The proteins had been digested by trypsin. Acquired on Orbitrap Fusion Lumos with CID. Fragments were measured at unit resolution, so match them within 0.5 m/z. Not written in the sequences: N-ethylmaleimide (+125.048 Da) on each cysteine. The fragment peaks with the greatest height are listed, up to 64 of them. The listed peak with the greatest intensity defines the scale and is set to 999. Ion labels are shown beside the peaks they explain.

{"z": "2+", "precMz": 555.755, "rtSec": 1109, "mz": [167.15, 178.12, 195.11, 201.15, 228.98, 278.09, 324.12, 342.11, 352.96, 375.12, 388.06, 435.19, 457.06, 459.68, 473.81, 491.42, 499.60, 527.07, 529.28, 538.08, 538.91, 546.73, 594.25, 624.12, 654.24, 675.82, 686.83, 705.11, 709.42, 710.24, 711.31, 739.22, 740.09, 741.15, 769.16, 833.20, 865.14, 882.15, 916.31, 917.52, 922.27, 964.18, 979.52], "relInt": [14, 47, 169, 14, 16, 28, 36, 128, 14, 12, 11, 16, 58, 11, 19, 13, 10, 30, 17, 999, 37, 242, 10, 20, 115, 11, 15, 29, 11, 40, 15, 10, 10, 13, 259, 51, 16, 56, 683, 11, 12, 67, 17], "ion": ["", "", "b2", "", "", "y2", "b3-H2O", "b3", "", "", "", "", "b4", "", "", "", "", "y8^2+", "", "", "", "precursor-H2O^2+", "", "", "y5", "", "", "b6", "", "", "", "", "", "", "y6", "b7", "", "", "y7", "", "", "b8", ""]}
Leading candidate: GHFDTFQMK, 99%
Molecular formula: C50H71N13O14S | Monoisotopic mass: 1109.4964 Da | Share of listed intensity explained: 56% | Bond coverage: 7 of 8 | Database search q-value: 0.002 | Precursor neutral mass: 1109.495 Da